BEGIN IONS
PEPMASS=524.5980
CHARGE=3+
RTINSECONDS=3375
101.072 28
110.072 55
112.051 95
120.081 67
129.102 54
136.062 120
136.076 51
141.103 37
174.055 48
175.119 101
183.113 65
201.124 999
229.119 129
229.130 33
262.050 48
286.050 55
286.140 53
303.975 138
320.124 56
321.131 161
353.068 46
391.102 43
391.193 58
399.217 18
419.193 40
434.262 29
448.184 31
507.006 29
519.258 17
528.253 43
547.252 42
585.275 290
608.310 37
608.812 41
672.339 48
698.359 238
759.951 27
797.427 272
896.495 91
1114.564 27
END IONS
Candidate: DLGATW[+31.9898]VVLGHSER
Assignment confidence: 90%
Other candidates: none
Chemical formula: C68H106N20O23
Intensity explained: 68%
Protein: Triosephosphate isomerase (Tpi1, P17751)
Location: 86-99
Organism: Mus musculus
Order not shown by the fragments: D1-L2, S12-E13
Explained peaks: 110.072 [Imm-H]; 175.119 [y1]; 201.124 [a2]; 229.119 [b2]; 286.140 [b3]; 320.124 [internal-TW[+31.9898]]; 391.193 [y3]; 399.217 [y7 2+]; 419.193 [internal-TW[+31.9898]V]; 448.184 [internal-GATW[+31.9898]]; 528.253 [y4]; 585.275 [y5]; 608.310 [y10 2+]; 608.812 [y10 2+ iso1]; 672.339 [y12 2+]; 698.359 [y6]; 797.427 [y7]; 896.495 [y8]; 1114.564 [y9]

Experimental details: The sample is from Mus musculus. Conditions of this sample: material: brain hemisphere dissociated cells; genotype: wild type (R6/2 littermate); treatment: UV cross-linked (254 nm); extract: oligo(dT) pull-down of RNA-bound peptides; method: Q Exactive HF, C18 nanoLC, DDA. Digested with trypsin. Which fragmentation method? HCD.